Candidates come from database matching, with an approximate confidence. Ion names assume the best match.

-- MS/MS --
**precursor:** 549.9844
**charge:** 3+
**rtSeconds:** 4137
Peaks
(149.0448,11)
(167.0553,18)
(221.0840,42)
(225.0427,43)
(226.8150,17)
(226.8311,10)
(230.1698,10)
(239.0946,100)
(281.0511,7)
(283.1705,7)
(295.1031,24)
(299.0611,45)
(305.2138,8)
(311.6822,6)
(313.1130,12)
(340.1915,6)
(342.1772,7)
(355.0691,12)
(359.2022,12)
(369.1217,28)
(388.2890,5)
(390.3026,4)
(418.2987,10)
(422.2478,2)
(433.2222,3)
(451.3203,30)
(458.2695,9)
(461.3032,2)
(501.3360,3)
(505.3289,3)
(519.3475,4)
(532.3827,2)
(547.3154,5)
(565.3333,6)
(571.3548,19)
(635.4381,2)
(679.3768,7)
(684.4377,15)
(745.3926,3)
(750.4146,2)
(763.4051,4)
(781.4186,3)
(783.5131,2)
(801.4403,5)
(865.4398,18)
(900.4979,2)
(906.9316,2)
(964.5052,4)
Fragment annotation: 571.3548 is y5, 865.4398 is b6, 684.4377 is y6, 359.2022 is y3, 418.2987 is b1, 458.2695 is y4, 305.2138 is tag ion, 679.3768 is b4, 342.1772 is y3-NH3, 565.3333 is b2, 801.4403 is b6-CH4SO, 547.3154 is b2-H2O, 964.5052 is b7, 390.3026 is a1, 501.3360 is b2-CH4SO, 783.5131 is y7, 750.4146 is b5
Putative peptide: (tmtpro)-IM(ox)GGADVILVPSR
Estimated confidence: almost certain
Molecular formula: C66[13C]7H127N17[15N]2O21S; Error: -2.2 ppm; Share of listed intensity explained: 23%; Observed mass: 1646.931 Da; Stretches of unproven order: P11-R13

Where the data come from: Proteolysis: trypsin. The data come from Orbitrap Fusion Lumos.